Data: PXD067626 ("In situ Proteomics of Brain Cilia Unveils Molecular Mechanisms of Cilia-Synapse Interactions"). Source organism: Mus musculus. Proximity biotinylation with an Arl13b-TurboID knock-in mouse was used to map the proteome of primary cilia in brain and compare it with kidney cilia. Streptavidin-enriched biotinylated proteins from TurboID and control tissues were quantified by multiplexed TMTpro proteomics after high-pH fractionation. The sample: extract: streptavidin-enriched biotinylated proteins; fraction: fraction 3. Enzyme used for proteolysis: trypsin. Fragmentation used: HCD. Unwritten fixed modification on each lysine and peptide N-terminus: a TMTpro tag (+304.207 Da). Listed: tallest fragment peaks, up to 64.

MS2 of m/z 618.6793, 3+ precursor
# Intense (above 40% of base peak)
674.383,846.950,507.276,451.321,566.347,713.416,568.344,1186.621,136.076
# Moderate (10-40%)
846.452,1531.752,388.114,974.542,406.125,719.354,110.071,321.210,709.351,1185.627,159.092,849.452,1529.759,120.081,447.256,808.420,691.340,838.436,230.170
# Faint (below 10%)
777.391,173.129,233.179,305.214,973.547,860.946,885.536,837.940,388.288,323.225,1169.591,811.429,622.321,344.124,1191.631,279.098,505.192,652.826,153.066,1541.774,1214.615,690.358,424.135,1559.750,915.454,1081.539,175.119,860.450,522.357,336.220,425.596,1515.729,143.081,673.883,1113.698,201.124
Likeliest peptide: SDPDHLAELVK, carrying a sodium ion in place of a proton (+21.982 Da) at an undetermined site
Probability correct: 90%
Also possible: none close
Taxon: Mus musculus
Neutral mass: 1853.016 Da
Ions assigned: y9^2 = 674.383; b2 = 507.276; y1 = 451.321; y7^2 = 568.344; b4 = 719.354; imm H = 110.071; cleaved tag = 305.214; y5 = 885.536; b9^2 = 652.826